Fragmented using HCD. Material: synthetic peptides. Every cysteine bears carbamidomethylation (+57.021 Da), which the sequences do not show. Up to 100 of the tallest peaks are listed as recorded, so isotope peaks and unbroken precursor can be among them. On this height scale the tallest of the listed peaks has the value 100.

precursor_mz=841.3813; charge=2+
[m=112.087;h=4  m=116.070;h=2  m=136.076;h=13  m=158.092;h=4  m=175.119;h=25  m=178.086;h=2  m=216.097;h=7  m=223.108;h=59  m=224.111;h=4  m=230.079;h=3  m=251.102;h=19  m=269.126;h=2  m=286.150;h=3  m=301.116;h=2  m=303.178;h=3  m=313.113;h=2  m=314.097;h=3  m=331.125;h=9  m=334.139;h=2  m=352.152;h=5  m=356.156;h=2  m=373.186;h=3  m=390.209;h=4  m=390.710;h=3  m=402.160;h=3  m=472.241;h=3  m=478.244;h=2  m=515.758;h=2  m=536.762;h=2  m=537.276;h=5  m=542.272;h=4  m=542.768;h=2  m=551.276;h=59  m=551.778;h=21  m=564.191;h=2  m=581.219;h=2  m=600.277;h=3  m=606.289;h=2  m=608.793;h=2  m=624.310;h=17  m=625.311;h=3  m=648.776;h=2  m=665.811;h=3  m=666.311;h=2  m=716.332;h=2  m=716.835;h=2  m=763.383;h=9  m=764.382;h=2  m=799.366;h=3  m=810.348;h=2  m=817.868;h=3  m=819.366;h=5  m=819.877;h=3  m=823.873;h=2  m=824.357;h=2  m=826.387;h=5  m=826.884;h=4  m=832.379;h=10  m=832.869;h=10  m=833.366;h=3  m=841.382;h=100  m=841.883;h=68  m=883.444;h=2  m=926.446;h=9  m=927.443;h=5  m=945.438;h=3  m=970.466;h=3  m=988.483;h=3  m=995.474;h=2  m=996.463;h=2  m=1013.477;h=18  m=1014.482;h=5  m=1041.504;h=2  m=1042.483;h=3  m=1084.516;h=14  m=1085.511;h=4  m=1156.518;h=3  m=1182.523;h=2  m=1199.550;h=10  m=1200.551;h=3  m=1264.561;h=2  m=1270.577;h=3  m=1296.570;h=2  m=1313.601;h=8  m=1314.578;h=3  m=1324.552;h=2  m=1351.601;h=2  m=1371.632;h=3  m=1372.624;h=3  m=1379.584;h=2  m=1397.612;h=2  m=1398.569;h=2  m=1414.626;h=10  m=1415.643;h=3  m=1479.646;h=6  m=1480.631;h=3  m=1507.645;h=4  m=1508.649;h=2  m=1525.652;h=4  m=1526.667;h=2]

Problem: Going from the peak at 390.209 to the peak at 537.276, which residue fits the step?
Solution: Subtraction gives 147.067, which matches the residue mass of phenylalanine (F) (147.068).

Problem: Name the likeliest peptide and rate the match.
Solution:
* SYTNDASYRSFSQR: firm

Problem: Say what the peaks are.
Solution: 175.119 (y1), 303.178 (y2), 390.209 (y3), 537.276 (y4), 624.310 (y5), 472.241 (y7^2), 515.758 (y8^2), 551.276 (y9^2), 608.793 (y10^2), 665.811 (y11^2), 716.332 (y12^2), 251.102 (b2), 352.152 (b3), 581.219 (b5), 1379.584 (b12), 1507.645 (b13), 158.092 (y1-NH3), 286.150 (y2-NH3), 373.186 (y3-NH3), 763.383 (y6-NH3), 926.446 (y7-NH3), 1013.477 (y8-NH3), 1084.516 (y9-NH3), 542.272 (y9-H2O^2), 1199.550 (y10-NH3), 600.277 (y10-NH3^2), 1414.626 (y12-NH3), 334.139 (b3-H2O), 564.191 (b5-NH3), 223.108 (a2), 1479.646 (a13), 832.379 (prec-H2O^2), 832.869 (prec-NH3^2), 841.382 (prec^2), 216.097 (internal-TN), 230.079 (internal-ND), 301.116 (internal-NDA), 313.113 (internal-TND-H2O), 331.125 (internal-TND), 402.160 (internal-TNDA), 478.244 (internal-ASYR), 112.087 (imm R-NH3), 136.076 (imm Y), 224.111 (a2 13C), 542.768 (y9-H2O^2 13C), 551.778 (y9^2 13C), 625.311 (y5 13C), 666.311 (y11^2 13C), 716.835 (y12^2 13C), 764.382 (y6-NH3 13C), 833.366 (prec-NH3^2 13C), 841.883 (prec^2 13C), 927.443 (y7-NH3 13C), 1014.482 (y8-NH3 13C), 1085.511 (y9-NH3 13C), 1200.551 (y10-NH3 13C), 1508.649 (b13 13C)

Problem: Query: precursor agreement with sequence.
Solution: Theoretical m/z = 841.3819, thus error = -0.7 ppm.

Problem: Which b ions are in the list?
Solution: b2, b3, b5, b12 and b13.

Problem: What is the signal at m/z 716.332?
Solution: Identity of m/z 716.332: y12^2 - the last 12 residues (TNDASYRSFSQR), charge 2+.